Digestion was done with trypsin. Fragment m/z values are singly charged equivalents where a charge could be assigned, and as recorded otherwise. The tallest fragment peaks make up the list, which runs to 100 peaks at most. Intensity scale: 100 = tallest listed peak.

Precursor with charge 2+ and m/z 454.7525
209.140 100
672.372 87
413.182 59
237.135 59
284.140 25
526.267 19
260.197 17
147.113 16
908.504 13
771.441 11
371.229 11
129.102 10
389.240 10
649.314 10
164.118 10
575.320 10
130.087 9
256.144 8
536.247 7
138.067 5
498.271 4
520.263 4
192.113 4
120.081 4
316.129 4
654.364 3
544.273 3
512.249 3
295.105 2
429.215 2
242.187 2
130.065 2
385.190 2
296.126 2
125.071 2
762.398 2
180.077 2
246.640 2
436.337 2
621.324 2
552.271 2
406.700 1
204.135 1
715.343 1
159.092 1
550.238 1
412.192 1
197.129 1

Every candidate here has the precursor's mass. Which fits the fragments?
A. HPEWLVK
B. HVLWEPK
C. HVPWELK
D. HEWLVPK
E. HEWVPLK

The answer is C. For the b and y ions, the match counts are 4 for A, 5 for B, 10 for C, 3 for D and 5 for E.

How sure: 0.99
Fragment ions:
129.102: y1-H2O
130.087: y1-NH3
147.113: y1
159.092: W immonium
197.129: internal VP
209.140: a2
237.135: b2
242.187: y2-H2O
256.144: internal PW-CO
260.197: y2
284.140: internal PW
316.129: internal WE
371.229: y3-H2O
389.240: y3
413.182: internal PWE
429.215: internal WEL
512.249: internal VPWE
520.263: b4
526.267: internal PWEL
575.320: y4
649.314: b5
654.364: y5-H2O
672.372: y5
762.398: b6
771.441: y6
908.504: precursor